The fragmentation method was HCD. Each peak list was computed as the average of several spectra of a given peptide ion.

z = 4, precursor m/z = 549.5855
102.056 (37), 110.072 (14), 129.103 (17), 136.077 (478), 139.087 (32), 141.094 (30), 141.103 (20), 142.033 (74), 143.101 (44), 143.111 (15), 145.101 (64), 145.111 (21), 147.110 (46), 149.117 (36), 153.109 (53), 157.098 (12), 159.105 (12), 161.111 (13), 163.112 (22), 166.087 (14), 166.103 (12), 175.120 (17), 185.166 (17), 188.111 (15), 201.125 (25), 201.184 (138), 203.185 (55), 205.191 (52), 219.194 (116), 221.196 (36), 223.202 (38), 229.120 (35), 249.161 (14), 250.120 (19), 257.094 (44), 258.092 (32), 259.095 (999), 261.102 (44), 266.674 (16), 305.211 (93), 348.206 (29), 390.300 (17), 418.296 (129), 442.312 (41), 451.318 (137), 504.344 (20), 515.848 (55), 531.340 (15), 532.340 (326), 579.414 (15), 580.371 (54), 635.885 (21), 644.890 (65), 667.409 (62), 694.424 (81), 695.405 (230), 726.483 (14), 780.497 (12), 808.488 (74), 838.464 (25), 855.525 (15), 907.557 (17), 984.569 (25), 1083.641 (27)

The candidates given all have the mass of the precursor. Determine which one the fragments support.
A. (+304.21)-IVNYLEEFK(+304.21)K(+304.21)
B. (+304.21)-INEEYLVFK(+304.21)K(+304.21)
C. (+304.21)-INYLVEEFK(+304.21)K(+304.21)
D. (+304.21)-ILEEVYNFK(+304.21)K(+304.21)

Select C ((+304.21)-INYLVEEFK(+304.21)K(+304.21)). b and y ions matched: 7 for A, 5 for B, 11 for C and 4 for D.

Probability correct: 0.99
Peak labels: 102.056: imm. E, 136.077: imm. Y, 201.125: internal VE-CO, 229.120: internal VE, 259.095: internal EE, 305.211: intact tag, 390.300: a1, 418.296: b1, 442.312: y2 2+, 451.318: y1, 504.344: a2, 515.848: y3 2+, 532.340: b2, 580.371: y4 2+, 635.885: y5-H2O 2+, 644.890: y5 2+, 667.409: a3, 694.424: y6 2+, 695.405: b3, 780.497: a4, 808.488: b4, 838.464: internal EEFK(+304.21), 907.557: b5